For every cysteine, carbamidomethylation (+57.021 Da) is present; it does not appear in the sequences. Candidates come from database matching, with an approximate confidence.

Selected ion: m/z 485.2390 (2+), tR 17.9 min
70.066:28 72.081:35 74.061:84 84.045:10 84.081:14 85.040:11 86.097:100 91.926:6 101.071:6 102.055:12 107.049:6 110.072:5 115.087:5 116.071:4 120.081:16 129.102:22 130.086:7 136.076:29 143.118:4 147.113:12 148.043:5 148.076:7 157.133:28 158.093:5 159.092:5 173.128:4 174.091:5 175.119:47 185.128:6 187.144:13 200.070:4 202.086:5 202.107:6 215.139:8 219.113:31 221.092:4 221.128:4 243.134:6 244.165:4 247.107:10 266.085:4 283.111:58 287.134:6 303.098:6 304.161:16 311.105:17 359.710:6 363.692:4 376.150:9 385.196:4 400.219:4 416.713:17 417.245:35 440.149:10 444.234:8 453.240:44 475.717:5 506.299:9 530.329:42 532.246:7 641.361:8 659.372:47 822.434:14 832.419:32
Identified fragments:
84.045	imm(E-H2O)
86.097	imm(L/I)
102.055	imm(E)
136.076	imm(Y)
158.093	y1-NH3+
175.119	y1+
215.139	int EI-CO
243.134	int EI
247.107	b2-CH4SO+
283.111	a2+
287.134	y2-NH3+
304.161	y2+
311.105	b2+
376.150	b3-CH4SO+
400.219	y3-NH3+
417.245	y3+
440.149	b3+
453.240	precursor-CH4SO++
530.329	y4+
641.361	y5-H2O+
659.372	y5+
822.434	y6+
Plausible peptides: {"M[Oxidation]YEILER": "99%"}
Modifications: oxidation on M1; Precursor error: -0.3 ppm; Bond coverage: 6 of 6; From protein: NADH dehydrogenase (Quinone) (Cthe_0341, A3DCA0); Protein positions: 467-473; Species: Acetivibrio thermocellus; Observed mass: 968.463 Da; Residues whose order the peaks leave open: none

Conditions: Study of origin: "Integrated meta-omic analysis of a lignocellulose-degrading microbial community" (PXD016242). The sample: organism: SEM1b microbial consortium (Ruminiclostridium thermocellum, Coprothermobacter proteolyticus, Methanothermobacter thermautotrophicus and others); material: cells from culture; medium: spruce cellulose medium; time: 13 h. Proteins were digested with trypsin. For these measurements the instrument was Q Exactive and fragmentation was done by HCD.